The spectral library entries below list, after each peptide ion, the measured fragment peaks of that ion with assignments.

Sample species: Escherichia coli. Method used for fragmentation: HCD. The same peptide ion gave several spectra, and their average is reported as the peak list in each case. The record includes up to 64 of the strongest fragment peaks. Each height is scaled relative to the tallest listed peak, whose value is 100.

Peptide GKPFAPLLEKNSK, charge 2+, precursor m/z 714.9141
101.071	3
103.173	5
110.072	6
120.081	4 <Imm-F>
129.102	71 <y1-H2O>
130.086	3 <y1-NH3>
136.076	6
141.102	8
143.118	5
147.113	7 <y1>
169.097	9 <b2-NH3>
175.119	8
186.124	29 <b2>
200.103	3
200.139	2
211.144	2 <int PL>
215.139	8
217.134	35 <int PF-CO>
234.145	4 <y2>
240.135	3
245.129	48 <int PF>
254.150	3
257.161	3
266.150	4 <b3-NH3>
283.177	3 <b3>
317.169	5
348.188	7 <y3>
399.238	2
401.218	2
413.219	4 <b4-NH3>
430.246	2 <b4>
444.260	2 <int KPFA>
453.271	4 <int PLLE>
464.777	10 <y8 2+>
472.255	4
476.284	11 <y4>
484.256	7 <b5-NH3>
500.296	15 <y9 2+>
501.283	10 <b5>
526.303	2 <int PFAPL>
573.830	5 <y10 2+>
581.367	5 <int PLLEK>
587.316	2 <y5-H2O>
605.326	8 <y5>
613.352	4 <y11-H2O 2+>
613.847	5 <y11-NH3 2+>
622.356	100 <y11 2+>
639.387	3 <int PFAPLL>
682.352	18
695.408	2 <int PLLEKN>
706.394	3
718.409	8 <y6>
768.429	3
782.440	3
831.492	4 <y7>
910.536	6 <y8-H2O>
911.525	6 <y8-NH3>
928.546	92 <y8>
981.568	2 <y9-H2O>
982.557	3 <y9-NH3>
999.584	37 <y9>
1146.653	16 <y10>
1226.679	3 <y11-NH3>
1243.706	36 <y11>
Match probability: 99%